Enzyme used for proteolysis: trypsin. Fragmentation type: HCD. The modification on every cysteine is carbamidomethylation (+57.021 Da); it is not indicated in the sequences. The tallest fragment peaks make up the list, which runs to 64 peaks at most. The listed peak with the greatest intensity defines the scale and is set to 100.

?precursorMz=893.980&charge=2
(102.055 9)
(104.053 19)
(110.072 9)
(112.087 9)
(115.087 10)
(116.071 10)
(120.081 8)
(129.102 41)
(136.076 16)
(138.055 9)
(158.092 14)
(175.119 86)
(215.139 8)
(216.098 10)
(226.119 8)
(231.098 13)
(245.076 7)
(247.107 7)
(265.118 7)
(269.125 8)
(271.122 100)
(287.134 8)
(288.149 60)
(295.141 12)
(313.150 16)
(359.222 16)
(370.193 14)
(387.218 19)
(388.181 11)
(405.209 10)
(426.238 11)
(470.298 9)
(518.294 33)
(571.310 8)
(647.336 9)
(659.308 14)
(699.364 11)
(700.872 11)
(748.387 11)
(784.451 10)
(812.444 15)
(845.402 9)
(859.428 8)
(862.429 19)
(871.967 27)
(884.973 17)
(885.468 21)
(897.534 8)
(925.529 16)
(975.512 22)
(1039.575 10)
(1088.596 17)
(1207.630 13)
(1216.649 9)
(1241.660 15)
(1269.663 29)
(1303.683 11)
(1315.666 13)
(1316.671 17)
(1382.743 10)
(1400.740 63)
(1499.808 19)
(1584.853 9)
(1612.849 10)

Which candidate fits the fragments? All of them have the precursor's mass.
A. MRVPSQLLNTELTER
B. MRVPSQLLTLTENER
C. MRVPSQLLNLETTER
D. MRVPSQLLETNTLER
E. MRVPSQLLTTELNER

(A)
In terms of matched b and y ions, the counts are 22 for A, 16 for B, 20 for C, 18 for D and 16 for E.

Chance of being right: 0.99
What each peak is:
175.12  y1
405.21  y3
518.29  y4
647.34  y5
748.39  y6
862.43  y7
975.51  y8
1088.60  y9
1216.65  y10
1303.68  y11
1400.74  y12
700.87  y12^2+
1499.81  y13
288.15  b2
387.22  b3
699.36  b6
812.44  b7
925.53  b8
1039.58  b9
1269.66  b11
1382.74  b12
1612.85  b14
158.09  y1-17
287.13  y2-17
388.18  y3-17
845.40  y7-17
271.12  b2-17
370.19  b3-17
359.22  a3
784.45  a7
897.53  a8
1584.85  a14
884.97  prec-18^2+
885.47  prec-17^2+
215.14  internal LT
216.10  internal SQ
231.10  internal TE
295.14  internal PSQ-18
313.15  internal PSQ
426.24  internal PSQL
102.06  immonium E
104.05  immonium M
112.09  immonium R-17